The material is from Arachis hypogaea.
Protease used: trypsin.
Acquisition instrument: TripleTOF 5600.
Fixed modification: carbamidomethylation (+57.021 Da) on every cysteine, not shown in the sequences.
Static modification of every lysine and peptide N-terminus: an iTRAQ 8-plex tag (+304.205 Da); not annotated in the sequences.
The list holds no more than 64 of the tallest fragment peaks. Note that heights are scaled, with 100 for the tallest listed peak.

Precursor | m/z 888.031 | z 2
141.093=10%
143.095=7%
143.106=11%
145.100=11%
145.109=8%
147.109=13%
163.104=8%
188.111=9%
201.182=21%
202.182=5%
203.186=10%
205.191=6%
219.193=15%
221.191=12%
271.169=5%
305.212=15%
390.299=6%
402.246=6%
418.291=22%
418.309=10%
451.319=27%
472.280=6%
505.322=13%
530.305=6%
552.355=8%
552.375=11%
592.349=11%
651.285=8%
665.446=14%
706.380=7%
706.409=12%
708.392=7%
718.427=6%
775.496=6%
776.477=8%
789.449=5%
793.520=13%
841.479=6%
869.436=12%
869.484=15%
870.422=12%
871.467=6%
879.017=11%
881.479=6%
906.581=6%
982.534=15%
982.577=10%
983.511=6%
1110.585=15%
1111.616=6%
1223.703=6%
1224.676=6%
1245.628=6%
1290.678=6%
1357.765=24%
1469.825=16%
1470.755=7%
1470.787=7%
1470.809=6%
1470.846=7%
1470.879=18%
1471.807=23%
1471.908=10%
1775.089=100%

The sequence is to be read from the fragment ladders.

The neutral mass is 1774.047 Da for the 2+ precursor at m/z 888.031.

For the y series, read from the C-terminus and start from water plus a proton (19.018):
y1 451.319: +432.301 = K(+304.21)
y2 552.375: +101.056 = T
y3 665.446: +113.071 = L/I
y4 793.520: +128.074 = Q
y? 1357.765: +564.245 = a gap, left open
Mass difference, last y ion to MH+: 417.29 = L/I with the terminal +304.21

The b ladder begins at 1.007 (a proton) and is read from the N-terminus:
b1 418.291: +417.284 = L/I with the terminal +304.21
b2 505.322: +87.031 = S
b3 592.349: +87.027 = S
b4 706.409: +114.060 = N
b5 869.484: +163.075 = Y
b? 1223.703: +354.219 = a gap, left open
The gap from the last b ion to the whole peptide (MH+, less water) is 533.34, which corresponds to a gap consistent with K(+304.21) + T

b 869.484 plus y 793.520 differs from the neutral mass plus two protons by 113.06 = L/I

Result: LSSNYIQLTK, 1774.045 Da (calculated). Caveat: nothing in these steps tells L from I.

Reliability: high
Fragment ions:
* 451.319 = y1
* 552.375 = y2
* 665.446 = y3
* 793.520 = y4
* 906.581 = y5
* 1357.765 = y9
* 418.291 = b1
* 505.322 = b2
* 592.349 = b3
* 706.409 = b4
* 869.484 = b5
* 982.534 = b6
* 1223.703 = b8
* 775.496 = y4-H2O
* 776.477 = y4-NH3
* 390.299 = a1
* 879.017 = p-H2O^2
* 305.212 = intact tag